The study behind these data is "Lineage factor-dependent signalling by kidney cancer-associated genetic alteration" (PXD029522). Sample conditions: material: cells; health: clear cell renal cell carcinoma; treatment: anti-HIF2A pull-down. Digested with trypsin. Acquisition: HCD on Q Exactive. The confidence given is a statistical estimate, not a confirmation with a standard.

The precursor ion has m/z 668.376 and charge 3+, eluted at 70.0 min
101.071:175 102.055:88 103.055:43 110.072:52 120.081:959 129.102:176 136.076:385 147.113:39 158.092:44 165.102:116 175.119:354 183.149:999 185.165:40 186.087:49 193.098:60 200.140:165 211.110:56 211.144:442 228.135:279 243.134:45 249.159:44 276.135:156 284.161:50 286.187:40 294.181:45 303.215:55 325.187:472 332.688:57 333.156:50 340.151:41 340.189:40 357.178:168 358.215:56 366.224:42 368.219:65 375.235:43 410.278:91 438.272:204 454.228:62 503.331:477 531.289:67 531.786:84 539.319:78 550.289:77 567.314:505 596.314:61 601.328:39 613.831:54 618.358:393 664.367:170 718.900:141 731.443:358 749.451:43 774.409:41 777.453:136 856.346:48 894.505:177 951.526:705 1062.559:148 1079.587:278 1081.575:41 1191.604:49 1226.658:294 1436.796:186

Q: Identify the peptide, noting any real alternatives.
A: PINLEPIFQGYIDSLKR - near certain, 99%

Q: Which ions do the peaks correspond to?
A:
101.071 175 immonium Q
102.055 88 immonium E
103.055 43 ?
110.072 52 ?
120.081 959 immonium F
129.102 176 ?
136.076 385 immonium Y
147.113 39 ?
158.092 44 y1-17
165.102 116 ?
175.119 354 y1
183.149 999 a2
185.165 40 ?
186.087 49 int QG
193.098 60 ?
200.140 165 y3-17^2+
211.110 56 ?
211.144 442 b2
228.135 279 int IN
243.134 45 int LE
249.159 44 ?
276.135 156 int FQ
284.161 50 ?
286.187 40 y2-17
294.181 45 ?
303.215 55 y2
325.187 472 b3
332.688 57 ?
333.156 50 int FQG
340.151 41 ?
340.189 40 int LEP
357.178 168 int NLE
358.215 56 int PIF
366.224 42 y6^2+
368.219 65 ?
375.235 43 ?
410.278 91 a4
438.272 204 b4
454.228 62 int NLEP
503.331 477 y4
531.289 67 y9-18^2+
531.786 84 y9-17^2+
539.319 78 a5
550.289 77 b5-17
567.314 505 b5
596.314 61 ?
601.328 39 y5-17
613.831 54 y10^2+
618.358 393 y5
664.367 170 b6
718.900 141 y12^2+
731.443 358 y6
749.451 43 ?
774.409 41 y13-18^2+
777.453 136 b7
856.346 48 ?
894.505 177 y7
951.526 705 y8
1062.559 148 y9-17
1079.587 278 y9
1081.575 41 ?
1191.604 49 ?
1226.658 294 y10
1436.796 186 y12